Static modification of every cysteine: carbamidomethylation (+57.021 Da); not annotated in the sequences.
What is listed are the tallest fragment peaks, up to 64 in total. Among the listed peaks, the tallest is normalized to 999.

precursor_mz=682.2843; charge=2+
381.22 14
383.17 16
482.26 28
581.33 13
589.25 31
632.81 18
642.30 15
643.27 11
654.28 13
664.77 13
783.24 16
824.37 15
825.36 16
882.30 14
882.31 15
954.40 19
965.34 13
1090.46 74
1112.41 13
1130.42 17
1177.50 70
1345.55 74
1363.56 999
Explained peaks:
- 482.26: y_4
- 581.33: y_5 +V
- 824.37: y_6 +Y[Phospho]
- 1090.46: y_8 +HE
- 1177.50: y_9 +S
- 589.25: y_9^2+
- 783.24: b_6
- 1130.42: b_9 +VTF
- 965.34: b_8-H2O
- 1112.41: b_9-H2O
- 1363.56: prec
Peptide candidates:
  GESHEY[Phospho]VTFSK, 99%
Modified residues: phosphorylation on Y6 | Explained intensity: 84% | Source protein: Zinc finger protein Rlf (RLF, Q13129) | Organism: Homo sapiens | Measured neutral mass: 1362.554 Da

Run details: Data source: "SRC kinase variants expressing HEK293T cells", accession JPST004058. Derived from Homo sapiens. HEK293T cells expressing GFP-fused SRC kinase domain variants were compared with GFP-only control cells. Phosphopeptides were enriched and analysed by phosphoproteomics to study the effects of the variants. Proteolytic enzyme: trypsin.